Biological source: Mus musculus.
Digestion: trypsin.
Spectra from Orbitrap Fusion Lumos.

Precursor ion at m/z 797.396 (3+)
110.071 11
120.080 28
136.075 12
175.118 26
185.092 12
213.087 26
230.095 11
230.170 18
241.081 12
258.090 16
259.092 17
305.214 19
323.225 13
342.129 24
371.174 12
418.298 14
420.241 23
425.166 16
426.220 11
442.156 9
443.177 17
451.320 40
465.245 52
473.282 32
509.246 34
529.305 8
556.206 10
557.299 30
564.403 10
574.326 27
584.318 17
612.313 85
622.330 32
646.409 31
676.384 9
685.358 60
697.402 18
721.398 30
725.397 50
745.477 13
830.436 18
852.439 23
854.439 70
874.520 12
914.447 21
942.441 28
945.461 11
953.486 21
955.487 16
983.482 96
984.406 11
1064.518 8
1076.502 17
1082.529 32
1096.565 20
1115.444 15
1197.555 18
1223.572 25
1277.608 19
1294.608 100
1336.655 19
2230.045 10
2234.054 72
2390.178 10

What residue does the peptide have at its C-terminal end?
R, arginine.

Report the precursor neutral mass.
It is 2389.166 Da, since (m/z − 1.00728) × 3 gives that value.

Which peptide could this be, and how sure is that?
  [+304.2071]-C[+57.0215]FIEEIPDETMVIGNYR (confidence 0.99)

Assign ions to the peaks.
- 175.118: y1
- 509.246: y4
- 622.330: y5
- 721.398: y6
- 852.439: y7
- 953.486: y8
- 1082.529: y9
- 1197.555: y10
- 1294.608: y11
- 465.245: b1
- 612.313: b2
- 725.397: b3
- 854.439: b4
- 983.482: b5
- 1096.565: b6
- 1064.518: y9-H2O
- 584.318: a2
- 697.402: a3
- 955.487: a5
- 2390.178: prec
- 185.092: int(PD-CO)
- 213.087: int(PD)
- 241.081: int(EE-H2O)
- 259.092: int(EE)
- 342.129: int(PDE)
- 443.177: int(PDET)
- 120.080: imm. F
- 136.075: imm. Y
- 305.214: tag ion

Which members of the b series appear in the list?
b1, b2, b3, b4, b5 and b6.

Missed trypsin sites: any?
No.

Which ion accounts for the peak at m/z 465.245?
The signal at m/z 465.245 is annotated b1: the first residue (C), charge 1+.

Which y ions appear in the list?
y1, y4, y5, y6, y7, y8, y9, y10 and y11.